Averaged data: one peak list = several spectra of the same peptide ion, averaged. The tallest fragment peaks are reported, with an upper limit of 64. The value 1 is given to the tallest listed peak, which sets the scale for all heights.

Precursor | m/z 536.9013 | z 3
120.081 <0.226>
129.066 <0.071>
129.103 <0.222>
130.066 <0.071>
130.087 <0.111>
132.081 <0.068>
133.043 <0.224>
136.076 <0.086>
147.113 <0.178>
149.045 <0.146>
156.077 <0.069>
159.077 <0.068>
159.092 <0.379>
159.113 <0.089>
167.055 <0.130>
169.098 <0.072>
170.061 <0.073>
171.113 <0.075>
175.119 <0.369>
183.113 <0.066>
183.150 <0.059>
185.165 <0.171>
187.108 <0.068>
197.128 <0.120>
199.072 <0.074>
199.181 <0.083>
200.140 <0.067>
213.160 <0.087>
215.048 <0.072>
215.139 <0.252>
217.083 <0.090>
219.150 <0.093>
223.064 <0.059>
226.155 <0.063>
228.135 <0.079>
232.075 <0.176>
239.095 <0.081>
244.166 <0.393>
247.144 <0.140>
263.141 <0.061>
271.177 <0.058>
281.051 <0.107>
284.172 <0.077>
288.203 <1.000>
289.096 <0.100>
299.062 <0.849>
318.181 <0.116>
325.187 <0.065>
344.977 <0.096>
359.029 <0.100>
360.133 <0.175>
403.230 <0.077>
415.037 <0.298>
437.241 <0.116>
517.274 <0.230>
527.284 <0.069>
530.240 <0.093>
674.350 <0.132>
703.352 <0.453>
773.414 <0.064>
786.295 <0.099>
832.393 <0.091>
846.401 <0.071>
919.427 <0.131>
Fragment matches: 175.119 y1 +R; 288.203 y2 +I; 403.230 y3 +D; 517.274 y4 +N; 703.352 y5 +W; 832.393 y6 +E; 919.427 y7 +S; 232.075 b2 +AC(+57.02); 360.133 b3 +Q; 530.240 b5 +VA; 271.177 y2-NH3; 133.043 imm(C(cam)); 159.092 imm(W)
First choice: AC(+57.02)QVAC(+57.02)SEWNDIR
Est. probability: 99%
PTMs: carbamidomethylation on C2 and carbamidomethylation on C6
Calculated mass: 1607.6821 Da

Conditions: Sample source (organism): Escherichia coli. Frag. method: HCD.